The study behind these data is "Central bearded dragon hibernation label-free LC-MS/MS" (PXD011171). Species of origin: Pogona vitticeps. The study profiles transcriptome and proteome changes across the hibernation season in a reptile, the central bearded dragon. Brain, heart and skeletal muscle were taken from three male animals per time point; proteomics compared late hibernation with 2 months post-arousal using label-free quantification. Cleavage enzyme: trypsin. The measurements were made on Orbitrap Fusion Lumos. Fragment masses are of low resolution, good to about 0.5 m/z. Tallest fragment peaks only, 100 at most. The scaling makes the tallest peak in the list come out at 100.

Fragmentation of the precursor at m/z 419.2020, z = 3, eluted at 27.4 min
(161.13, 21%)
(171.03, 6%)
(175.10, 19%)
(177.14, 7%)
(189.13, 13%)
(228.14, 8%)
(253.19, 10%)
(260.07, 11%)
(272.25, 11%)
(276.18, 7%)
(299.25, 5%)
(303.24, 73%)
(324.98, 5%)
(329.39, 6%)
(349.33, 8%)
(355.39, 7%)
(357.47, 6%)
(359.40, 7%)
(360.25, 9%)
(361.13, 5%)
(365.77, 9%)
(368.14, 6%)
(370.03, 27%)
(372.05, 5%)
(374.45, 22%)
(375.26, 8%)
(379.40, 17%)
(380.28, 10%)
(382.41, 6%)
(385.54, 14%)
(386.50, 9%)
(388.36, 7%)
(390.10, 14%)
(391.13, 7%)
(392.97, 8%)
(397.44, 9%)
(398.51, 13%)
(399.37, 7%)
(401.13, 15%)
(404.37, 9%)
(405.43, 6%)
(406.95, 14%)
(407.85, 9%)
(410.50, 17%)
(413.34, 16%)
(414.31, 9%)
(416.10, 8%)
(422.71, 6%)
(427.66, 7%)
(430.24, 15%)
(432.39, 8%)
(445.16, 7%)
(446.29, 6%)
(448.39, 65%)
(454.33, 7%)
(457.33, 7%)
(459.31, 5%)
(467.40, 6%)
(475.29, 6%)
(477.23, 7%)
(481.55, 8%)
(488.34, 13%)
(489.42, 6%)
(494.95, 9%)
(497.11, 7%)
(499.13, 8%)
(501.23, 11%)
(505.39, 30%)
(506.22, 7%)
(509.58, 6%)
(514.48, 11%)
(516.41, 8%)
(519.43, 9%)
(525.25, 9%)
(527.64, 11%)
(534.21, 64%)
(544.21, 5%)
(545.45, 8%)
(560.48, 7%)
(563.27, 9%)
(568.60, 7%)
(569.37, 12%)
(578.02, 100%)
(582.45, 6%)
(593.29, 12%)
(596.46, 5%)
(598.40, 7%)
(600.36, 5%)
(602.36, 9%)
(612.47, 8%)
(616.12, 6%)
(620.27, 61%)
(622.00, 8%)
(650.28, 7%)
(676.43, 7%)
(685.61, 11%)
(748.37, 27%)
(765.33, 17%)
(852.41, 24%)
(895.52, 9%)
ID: TSGDFKDSDKR - 99%
Formula: C51H82N16O21
Theoretical neutral mass: 1254.5840 Da
Error: +0.1 ppm
From protein: Cytosolic purine 5'-nucleotidase (NT5C2, A0A6J0TJU0)
Protein's organism: Pogona vitticeps
Observed mass: 1254.584 Da
Order not fixed by the main ion series: G3-D4, S8-D9
Fragment ions: 578.02 [y10^2]; 303.24 [y2]; 448.39 [y7^2]; 534.21 [y9^2]; 620.27 [y5]; 505.39 [y4]; 748.37 [y6]; 161.13 [a2]; 175.10 [y1]; 413.34 [precursor-H2O^3]; 189.13 [b2]; 253.19 [y4^2]; 895.52 [y7]; 228.14 [b3-H2O]; 506.22 [y4 13C]; 477.23 [b9^2]